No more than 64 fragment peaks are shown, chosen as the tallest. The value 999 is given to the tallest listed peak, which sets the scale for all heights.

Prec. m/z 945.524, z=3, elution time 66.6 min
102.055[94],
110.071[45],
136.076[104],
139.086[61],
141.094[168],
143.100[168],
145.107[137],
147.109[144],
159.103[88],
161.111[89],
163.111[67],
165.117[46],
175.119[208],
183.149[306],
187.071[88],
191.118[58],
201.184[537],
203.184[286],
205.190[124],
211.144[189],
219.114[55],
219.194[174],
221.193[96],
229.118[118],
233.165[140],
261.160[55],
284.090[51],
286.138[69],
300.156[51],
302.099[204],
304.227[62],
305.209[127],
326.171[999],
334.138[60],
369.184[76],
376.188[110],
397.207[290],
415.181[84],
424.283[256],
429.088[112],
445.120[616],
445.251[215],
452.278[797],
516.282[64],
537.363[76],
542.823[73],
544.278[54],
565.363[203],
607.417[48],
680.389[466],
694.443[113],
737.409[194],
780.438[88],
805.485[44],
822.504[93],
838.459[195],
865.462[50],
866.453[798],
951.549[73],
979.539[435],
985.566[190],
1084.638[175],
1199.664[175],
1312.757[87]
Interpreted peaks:
102.06  immonium E
136.08  immonium Y
175.12  y1
284.09  DGE-18 internal
286.14  LDG internal
300.16  GEL internal
302.10  DGE internal
305.21  whole tag
326.17  PLD internal
334.14  DAF internal
376.19  FID internal
397.21  GELP internal
415.18  LDGE internal
424.28  a1
452.28  b1
537.36  a2
542.82  y6^2+
544.28  PLDAF internal
565.36  b2
607.42  y2
680.39  b3
694.44  y3
737.41  b4
805.49  y4-17
822.50  y4
838.46  a5
866.45  b5
951.55  a6
979.54  b6
985.57  y5
1084.64  y6
1199.66  y7
1312.76  y8
Peptide candidates:
#1 (+304.21)-FLDGELPLDAFIDVYQSK(+304.21)R | 99%
Modifications: an iTRAQ 8-plex tag on the N-terminus and an iTRAQ 8-plex tag on K18; Formula: C117[13C]14H204N30[15N]2O37; Monoisotopic mass: 2833.5476 Da; Explained intensity: 61%; Cleavages seen: 14 of 18; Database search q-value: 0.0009; Protein: VPS37B subunit of ESCRT-I (Vps37b, A0A8I6ACY9); Residues: 133-151; Precursor neutral mass: 2833.550 Da; Stretches of unproven order: P7-F11

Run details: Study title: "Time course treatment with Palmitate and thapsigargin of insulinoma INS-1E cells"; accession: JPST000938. Sample organism: Rattus rattus. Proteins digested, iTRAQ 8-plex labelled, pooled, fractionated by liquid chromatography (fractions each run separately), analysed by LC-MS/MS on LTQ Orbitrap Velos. The sample: material: INS-1E insulinoma cells; strain: INS-1E. Protein digestion was performed with trypsin. MS2 spectra: HCD, acquired on LTQ Orbitrap Velos.